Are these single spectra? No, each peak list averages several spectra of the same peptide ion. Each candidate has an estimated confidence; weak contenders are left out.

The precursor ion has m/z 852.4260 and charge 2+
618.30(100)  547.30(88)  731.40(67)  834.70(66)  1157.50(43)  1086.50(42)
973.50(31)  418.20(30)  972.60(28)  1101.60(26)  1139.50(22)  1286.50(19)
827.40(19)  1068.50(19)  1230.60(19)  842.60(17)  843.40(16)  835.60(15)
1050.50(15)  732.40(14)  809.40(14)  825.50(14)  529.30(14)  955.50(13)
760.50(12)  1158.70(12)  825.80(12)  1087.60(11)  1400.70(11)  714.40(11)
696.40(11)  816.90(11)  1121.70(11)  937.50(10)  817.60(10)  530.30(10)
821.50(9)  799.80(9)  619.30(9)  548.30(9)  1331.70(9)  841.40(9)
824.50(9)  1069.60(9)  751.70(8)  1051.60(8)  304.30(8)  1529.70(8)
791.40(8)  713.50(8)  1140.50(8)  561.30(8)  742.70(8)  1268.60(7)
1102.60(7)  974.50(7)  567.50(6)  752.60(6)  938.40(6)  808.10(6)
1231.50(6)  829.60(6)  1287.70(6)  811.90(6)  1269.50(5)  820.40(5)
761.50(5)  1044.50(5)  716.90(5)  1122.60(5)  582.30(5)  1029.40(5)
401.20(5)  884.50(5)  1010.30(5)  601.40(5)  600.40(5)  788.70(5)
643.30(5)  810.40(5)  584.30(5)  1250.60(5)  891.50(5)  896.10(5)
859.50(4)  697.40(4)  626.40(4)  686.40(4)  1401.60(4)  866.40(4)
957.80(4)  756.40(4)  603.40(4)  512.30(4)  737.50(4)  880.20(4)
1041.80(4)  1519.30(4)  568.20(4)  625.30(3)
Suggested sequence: LASTTEELQLAENER (confident, 99%)
Elemental formula: C70H118N20O29 | Monoisotopic mass: 1702.8374 Da | Matched intensity: 57% | Backbone bonds with an ion: 13 of 14 | Residues whose order the peaks leave open: L1-A2
Identified fragments: y2 304.30; y3-NH3 401.20; y3 418.20; y4-H2O 529.30; y4 547.30; y4 13C 548.30; b6 603.40; y5 618.30; y5 13C 619.30; y6-NH3 or b7-H2O 714.40; y12^2 716.90; y6 731.40; b7 732.40; y13^2 760.50; b8-H2O 827.40; y7-H2O 841.40; y7 859.50; b9-H2O or y8-NH3 955.50; y8 972.60; b9 973.50; b9 13C 974.50; b10-H2O 1068.50; b10 1086.50; b10 13C 1087.60; y9 1101.60; y9 13C 1102.60; b11 1157.50; b11 13C 1158.70; y10 1230.60; y10 13C 1231.50; b12-H2O 1268.60; b12-H2O 13C 1269.50; y11 1331.70; b13 1400.70; b13 13C 1401.60; b14 1529.70

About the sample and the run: Species: Schizosaccharomyces pombe. The experiment used CID for fragmentation. Fragments were measured at unit resolution, so match them within 0.5 m/z.